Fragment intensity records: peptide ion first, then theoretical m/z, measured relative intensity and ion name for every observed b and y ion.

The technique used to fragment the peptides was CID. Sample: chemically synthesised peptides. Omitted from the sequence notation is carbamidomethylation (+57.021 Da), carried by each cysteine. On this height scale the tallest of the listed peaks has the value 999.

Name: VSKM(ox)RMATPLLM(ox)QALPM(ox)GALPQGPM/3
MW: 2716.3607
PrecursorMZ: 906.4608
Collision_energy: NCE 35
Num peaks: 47
304.133 30 y3
315.203 1 b3
375.193 5 b6++
432.191 4 y4
461.236 32 b8++
462.238 8 b4
529.244 247 y5
566.304 24 b10++
618.339 13 b5
622.846 55 b11++
642.328 43 y6
696.364 32 b12++
713.365 24 y7
749.380 19 b6
760.393 54 b13++
770.387 76 y8
795.912 97 b14++
820.417 68 b7
852.454 424 b15++
917.422 9 y9
921.464 29 b8
974.498 37 b17++
1003.009 20 b18++
1014.475 235 y10
1018.517 6 b9
1038.527 117 b19++
1095.069 999 b20++
1127.559 59 y11
1128.572 30 y21++
1131.601 18 b10
1143.596 49 b21++
1198.596 52 y12
1202.090 118 y22++
1207.625 335 b22++
1236.136 359 b23++
1244.685 7 b11
1284.662 637 b24++
1309.653 15 y24++
1326.654 37 y13
1391.721 22 b12
1473.690 16 y14
1519.779 1 b13
1586.774 8 y15
1590.816 2 b14
1703.901 5 b15
1796.911 10 y17
1897.958 1 y18

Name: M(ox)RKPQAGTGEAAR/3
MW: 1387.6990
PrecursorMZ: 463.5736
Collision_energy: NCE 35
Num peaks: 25
175.119 58 y1
304.144 66 b2
317.193 312 y3
329.179 107 b5++
331.167 21 y7++
364.697 85 b6++
393.208 93 b7++
430.715 134 y9++
432.239 149 b3
443.732 333 b8++
446.236 999 y4
472.243 40 b9++
479.241 149 y10++
503.257 491 y5
529.292 8 b4
536.764 81 b10++
543.289 164 y11++
572.282 91 b11++
604.305 222 y6
607.801 115 b12++
621.339 137 y12++
661.326 498 y7
732.363 316 y8
785.409 9 b7
860.422 26 y9

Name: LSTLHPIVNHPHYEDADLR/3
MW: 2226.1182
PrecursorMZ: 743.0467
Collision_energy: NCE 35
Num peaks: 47
288.203 412 y2
295.151 2 y5++
302.171 9 b3
325.187 3 b6++
403.230 8 y3
415.255 9 b4
431.263 5 b8++
441.204 6 y7++
474.267 52 y4
488.285 15 b9++
509.733 10 y8++
552.314 184 b5
556.814 29 b10++
558.259 122 y9++
589.294 14 y5
605.341 63 b11++
626.789 18 y10++
649.367 10 b6
673.870 38 b12++
683.810 11 y11++
718.337 26 y6
733.345 10 y12++
755.402 15 b13++
762.451 10 b7
789.887 35 y13++
819.923 19 b14++
838.413 655 y14++
861.519 19 b8
877.436 106 b15++
881.400 61 y7
906.942 162 y15++
912.955 13 b16++
963.484 24 y16++
970.469 999 b17++
975.562 25 b9
1018.459 25 y8
1027.010 9 b18++
1057.524 4 y18++
1112.621 101 b10
1115.512 60 y9
1209.674 3 b11
1252.571 3 y10
1346.733 4 b12
1366.613 2 y11
1465.682 1 y12
1509.796 1 b13
1578.766 1 y13

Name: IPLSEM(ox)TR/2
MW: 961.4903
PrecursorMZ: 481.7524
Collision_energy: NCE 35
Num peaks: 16
175.119 9 y1
211.144 58 b2
276.167 5 y2
320.142 3 y5++
324.228 17 b3
376.684 30 y6++
411.260 10 b4
423.202 25 y3
425.210 999 y7++
540.303 7 b5
552.245 35 y4
639.277 158 y5
687.338 6 b6
752.361 148 y6
788.386 5 b7
849.413 61 y7

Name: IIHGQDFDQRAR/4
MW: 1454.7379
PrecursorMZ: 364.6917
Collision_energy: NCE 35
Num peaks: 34
123.582 1 y2++
175.119 5 y1
177.443 1 y4+++
182.621 2 b3++
201.632 2 y3++
211.132 2 b4++
227.175 13 b2
246.156 4 y2
265.662 999 y4++
275.161 4 b5++
303.151 3 y7+++
323.175 36 y5++
332.674 19 b6++
364.234 1 b3
396.709 55 y6++
406.208 17 b7++
410.531 120 y10+++
421.256 3 b4
427.883 4 b11+++
448.225 572 y11+++
454.223 77 y7++
463.722 409 b8++
518.252 4 y8++
530.316 1 y4
546.763 73 y9++
549.314 14 b5
605.802 1 b10++
615.292 4 y10++
641.320 1 b11++
645.343 1 y5
664.341 24 b6
671.834 1 y11++
792.411 1 y6
811.410 5 b7

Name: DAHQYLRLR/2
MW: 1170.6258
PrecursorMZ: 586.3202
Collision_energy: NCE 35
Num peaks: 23
175.119 49 y1
187.071 10 b2
279.198 8 y4++
288.203 27 y2
308.130 3 b5++
324.130 24 b3
360.729 6 y5++
424.759 21 y6++
442.722 22 b7++
444.304 17 y3
452.189 26 b4
493.288 160 y7++
499.264 33 b8++
528.807 999 y8++
557.388 40 y4
615.252 18 b5
720.452 30 y5
728.336 19 b6
848.510 23 y6
884.437 24 b7
985.569 3 y7
997.521 53 b8
1056.606 1 y8

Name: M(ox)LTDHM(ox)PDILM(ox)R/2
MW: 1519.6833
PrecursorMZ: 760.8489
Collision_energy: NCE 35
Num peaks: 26
261.127 88 b2
322.154 47 y2
362.174 47 b3
381.151 49 b6++
435.238 117 y3
454.222 30 y7++
477.201 163 b4
487.191 10 b8++
522.752 208 y8++
548.323 999 y4
580.265 91 y9++
600.275 45 b10++
614.260 336 b5
630.789 293 y10++
663.349 63 y5
687.331 233 y11++
858.348 2 b7
907.438 303 y7
973.375 567 b8
1044.496 265 y8
1086.459 146 b9
1159.523 100 y9
1199.543 48 b10
1260.571 65 y10
1346.579 108 b11
1373.655 5 y11

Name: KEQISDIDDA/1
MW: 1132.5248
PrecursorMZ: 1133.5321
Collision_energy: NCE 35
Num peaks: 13
386.203 12 b3
433.193 3 y4
499.287 157 b4
548.220 17 y5
586.320 67 b5
635.252 4 y6
701.346 486 b6
748.336 20 y7
814.430 456 b7
876.395 66 y8
929.457 919 b8
1005.437 50 y9
1044.484 999 b9

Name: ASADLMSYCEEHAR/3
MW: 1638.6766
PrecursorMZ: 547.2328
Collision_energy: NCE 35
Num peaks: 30
159.076 13 b2
175.119 33 y1
192.111 3 y3++
230.114 5 b3
246.156 9 y2
321.154 5 y5++
345.140 25 b4
383.215 6 y3
401.169 27 y6++
458.225 57 b5
482.701 57 y7++
512.258 48 y4
526.217 202 y8++
589.265 18 b6
591.737 326 y9++
641.300 13 y5
648.279 208 y10++
676.297 24 b7
697.771 12 b12++
705.792 447 y11++
733.290 11 b13++
741.311 999 y12++
784.827 181 y13++
801.331 7 y6
839.360 9 b8
964.394 4 y7
999.391 1 b9
1051.426 5 y8
1182.467 1 y9
1394.535 1 b12

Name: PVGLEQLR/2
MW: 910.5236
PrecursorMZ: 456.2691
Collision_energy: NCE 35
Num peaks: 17
175.119 14 y1
197.128 161 b2
254.150 43 b3
273.156 1 y4++
288.203 16 y2
329.698 2 y5++
358.208 1 y6++
367.234 56 b4
407.743 31 y7++
416.262 47 y3
496.277 27 b5
545.304 160 y4
624.335 8 b6
658.388 43 y5
715.410 999 y6
737.419 14 b7
814.478 103 y7

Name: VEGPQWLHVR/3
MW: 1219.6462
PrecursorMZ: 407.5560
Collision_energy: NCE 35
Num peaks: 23
175.119 6 y1
206.127 1 y3++
229.118 120 b2
262.669 2 y4++
274.187 6 y2
286.140 7 b3
355.708 9 y5++
383.193 1 b4
411.246 8 y3
419.738 4 y6++
468.264 22 y7++
474.240 2 b8++
496.775 999 y8++
511.251 2 b5
523.775 1 b9++
524.330 9 y4
561.296 165 y9++
697.330 4 b6
710.410 10 y5
810.414 1 b7
838.468 1 y6
935.521 1 y7
947.473 1 b8

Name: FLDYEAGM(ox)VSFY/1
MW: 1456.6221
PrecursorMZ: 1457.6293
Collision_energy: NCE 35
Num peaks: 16
515.250 8 y4
539.250 6 b4
662.285 33 y5
668.293 57 b5
719.307 86 y6
739.330 69 b6
790.344 150 y7
796.351 79 b7
919.387 68 y8
943.387 360 b8
1042.455 999 b9
1082.450 106 y9
1129.487 411 b10
1197.477 48 y10
1276.555 991 b11
1310.561 4 y11